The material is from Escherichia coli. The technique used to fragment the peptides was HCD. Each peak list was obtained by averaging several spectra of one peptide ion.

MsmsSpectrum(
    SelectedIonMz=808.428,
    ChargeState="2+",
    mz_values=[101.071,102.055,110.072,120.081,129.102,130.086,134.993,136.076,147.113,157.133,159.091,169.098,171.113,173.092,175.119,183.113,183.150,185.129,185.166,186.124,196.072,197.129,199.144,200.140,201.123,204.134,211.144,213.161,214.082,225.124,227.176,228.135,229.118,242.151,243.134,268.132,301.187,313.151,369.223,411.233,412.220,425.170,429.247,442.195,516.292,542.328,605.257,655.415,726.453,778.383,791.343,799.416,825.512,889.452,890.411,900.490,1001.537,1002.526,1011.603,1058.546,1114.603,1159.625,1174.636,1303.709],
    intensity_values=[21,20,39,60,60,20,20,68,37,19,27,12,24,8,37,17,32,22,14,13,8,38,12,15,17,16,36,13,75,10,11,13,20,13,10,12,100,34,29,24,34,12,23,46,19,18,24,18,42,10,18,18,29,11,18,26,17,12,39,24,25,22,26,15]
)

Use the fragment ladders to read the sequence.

The precursor at m/z 808.428, charge 2+, has a neutral mass of 1614.841 Da.

Starting from water plus a proton (19.018), the y series reads from the C-terminus:
y1 147.113: +128.095 = K
y2 204.134: +57.021 = G
y3 301.187: +97.053 = P
y4 429.247: +128.060 = Q
y5 542.328: +113.081 = L/I
y6 655.415: +113.087 = L/I
y7 726.453: +71.038 = A
y8 825.512: +99.059 = V
y9 1011.603: +186.091 = W
y11 1303.709: +292.106 = possibly E + Y
Interval from the last y ion to the full peptide (MH+): 312.14 = an unread stretch

Reading from the N-terminal end, the b series starts at a proton (1.007):
b? 214.082: +213.075 = an unread stretch
b? 313.151: +99.069 = V
b? 442.195: +129.044 = E
b? 605.257: +163.062 = Y
b? 791.343: +186.086 = W
b? 890.411: +99.068 = V

Sequence with mass gaps: (213.075 Da)VEYWVALLQPGK. Any L could be I.

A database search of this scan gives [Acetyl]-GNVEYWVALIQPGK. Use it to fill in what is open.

213.075 Da is [Acetyl]-GN, whose residues add up to 213.075.
Peptide mass: 1614.841 Da (calculated).

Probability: 99%
Labelled peaks: 301.187 (y3); 214.082 (b2); 136.076 (imm Y); 129.102 (y1-H2O); 442.195 (b4); 726.453 (y7); 1011.603 (y9); 147.113 (y1); 313.151 (b3); 412.220 (y4-NH3); 825.512 (y8); 159.091 (imm W); 605.257 (b5); 411.233 (y4-H2O); 171.113 (int VA); 429.247 (y4); 185.129 (int AL); 101.071 (imm Q); 229.118 (int VE); 130.086 (y1-NH3); 102.055 (imm E); 157.133 (int AL-CO); 799.416 (parent-H2O++); 655.415 (y6); 542.328 (y5); 890.411 (b7); 791.343 (b6); 201.123 (int VE-CO); 204.134 (y2); 1303.709 (y11); 242.151 (int IQ); 186.124 (y2-H2O); 425.170 (b4-NH3); 227.176 (int LI); 196.072 (b2-H2O)